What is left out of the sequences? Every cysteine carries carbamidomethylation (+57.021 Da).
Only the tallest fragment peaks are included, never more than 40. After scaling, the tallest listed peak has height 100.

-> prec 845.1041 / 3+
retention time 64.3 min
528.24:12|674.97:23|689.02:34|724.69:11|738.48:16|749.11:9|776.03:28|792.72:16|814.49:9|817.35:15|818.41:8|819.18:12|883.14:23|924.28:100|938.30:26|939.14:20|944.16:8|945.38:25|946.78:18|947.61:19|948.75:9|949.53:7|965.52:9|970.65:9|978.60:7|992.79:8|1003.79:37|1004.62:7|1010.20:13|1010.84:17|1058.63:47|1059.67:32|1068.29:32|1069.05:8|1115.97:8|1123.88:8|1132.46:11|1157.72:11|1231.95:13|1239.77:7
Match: [Formyl]-ELQELQTIKQHVLQQQQEER
How sure: 0.75
Also possible: anything else (prob. 0.25)
Measured neutral mass: 2532.290 Da
Fragment assignments:
1058.63	y8+
1003.79	y16++
689.02	b11++
1059.67	y8+ M+1
1068.29	y17++
776.03	y12++
945.38	y7+
883.14	y14++
738.48	b12++
817.35	y6+
528.24	b4+
1157.72	y9+
1132.46	y18++
965.52	b8-H2O+
818.41	y6+ M+1
1115.97	b18++
1239.77	b10+

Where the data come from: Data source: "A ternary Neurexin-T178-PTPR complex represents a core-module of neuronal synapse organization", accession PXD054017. The study's record names Mus musculus and Rattus norvegicus. Sample conditions: material: brain membrane fraction; treatment: affinity purification with anti-RTN4R; method: Orbitrap Elite, CID top10. The protease used was trypsin. MS2 resolution: low (0.5 m/z tolerance).